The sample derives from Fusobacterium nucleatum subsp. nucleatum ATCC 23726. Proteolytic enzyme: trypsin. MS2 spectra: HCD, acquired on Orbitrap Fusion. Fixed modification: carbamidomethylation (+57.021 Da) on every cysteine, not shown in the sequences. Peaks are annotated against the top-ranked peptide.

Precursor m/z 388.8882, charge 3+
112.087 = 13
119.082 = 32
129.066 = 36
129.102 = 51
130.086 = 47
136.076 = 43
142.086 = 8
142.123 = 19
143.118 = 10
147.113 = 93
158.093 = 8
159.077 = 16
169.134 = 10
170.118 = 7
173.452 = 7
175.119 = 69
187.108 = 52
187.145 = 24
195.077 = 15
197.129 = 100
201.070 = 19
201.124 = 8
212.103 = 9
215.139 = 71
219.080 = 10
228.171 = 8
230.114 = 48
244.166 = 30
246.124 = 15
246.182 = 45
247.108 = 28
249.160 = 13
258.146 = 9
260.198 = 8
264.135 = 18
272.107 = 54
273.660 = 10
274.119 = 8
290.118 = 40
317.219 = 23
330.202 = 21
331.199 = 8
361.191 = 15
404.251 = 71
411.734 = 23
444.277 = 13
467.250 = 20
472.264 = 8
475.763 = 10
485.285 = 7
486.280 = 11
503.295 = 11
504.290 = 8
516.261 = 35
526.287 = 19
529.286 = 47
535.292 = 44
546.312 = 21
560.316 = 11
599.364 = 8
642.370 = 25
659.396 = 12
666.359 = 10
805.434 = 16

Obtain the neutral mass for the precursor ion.
That works out to 1163.643 Da: (m/z − 1.00728) × 3.

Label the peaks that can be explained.
175.119 y(1), 546.312 y(5), 273.660 y(5)^2, 659.396 y(6), 330.202 y(6)^2, 411.734 y(7)^2, 475.763 y(8)^2, 526.287 y(9)^2, 215.139 b(2), 158.093 y(1)-NH3, 472.264 y(4)-NH3, 529.286 y(5)-NH3, 642.370 y(6)-NH3, 805.434 y(7)-NH3, 467.250 y(8)-NH3^2, 197.129 b(2)-H2O, 187.145 a(2), 112.087 Imm-R-NH3, 136.076 Imm-Y

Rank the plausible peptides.
ITQYLGTGRR - very strong, 99%

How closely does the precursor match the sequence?
The calculated m/z comes out at 388.8876, for an error of +1.4 ppm.

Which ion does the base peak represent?
The peak at m/z 197.129 belongs to b(2)-H2O, i.e. the first 2 residues (IT), charge 1+ after loss of water.